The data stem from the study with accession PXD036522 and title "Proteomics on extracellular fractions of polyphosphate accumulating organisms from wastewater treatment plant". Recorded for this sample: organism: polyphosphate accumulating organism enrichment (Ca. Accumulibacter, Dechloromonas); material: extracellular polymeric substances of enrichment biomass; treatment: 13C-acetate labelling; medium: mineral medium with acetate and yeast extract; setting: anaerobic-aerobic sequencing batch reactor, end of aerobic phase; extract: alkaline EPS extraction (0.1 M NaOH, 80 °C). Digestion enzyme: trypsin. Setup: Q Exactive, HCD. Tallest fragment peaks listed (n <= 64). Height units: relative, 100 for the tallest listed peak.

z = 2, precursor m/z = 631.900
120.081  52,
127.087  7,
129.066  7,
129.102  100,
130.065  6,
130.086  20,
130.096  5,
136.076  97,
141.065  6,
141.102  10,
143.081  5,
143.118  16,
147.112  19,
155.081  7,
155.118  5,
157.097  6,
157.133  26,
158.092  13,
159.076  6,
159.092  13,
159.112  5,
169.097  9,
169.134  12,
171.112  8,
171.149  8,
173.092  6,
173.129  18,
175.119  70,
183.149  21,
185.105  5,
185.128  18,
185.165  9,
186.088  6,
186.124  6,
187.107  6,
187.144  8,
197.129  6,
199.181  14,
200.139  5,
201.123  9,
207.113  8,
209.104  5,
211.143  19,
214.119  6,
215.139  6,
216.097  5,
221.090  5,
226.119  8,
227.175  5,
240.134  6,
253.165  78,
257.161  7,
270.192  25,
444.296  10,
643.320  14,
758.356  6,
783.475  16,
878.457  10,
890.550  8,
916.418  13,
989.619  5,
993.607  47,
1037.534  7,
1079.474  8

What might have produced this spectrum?
LRPLPIEAVVR [0.99]

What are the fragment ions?
m/z 158.092: y(1)-NH3+
m/z 175.119: y(1)+
m/z 253.165: b(2)-NH3+
m/z 257.161: y(2)-NH3+
m/z 270.192: b(2)+
m/z 444.296: y(4)+
m/z 783.475: y(7)+
m/z 890.550: b(8)+
m/z 989.619: b(9)+
m/z 993.607: y(9)+

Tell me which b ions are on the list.
b2, b8 and b9.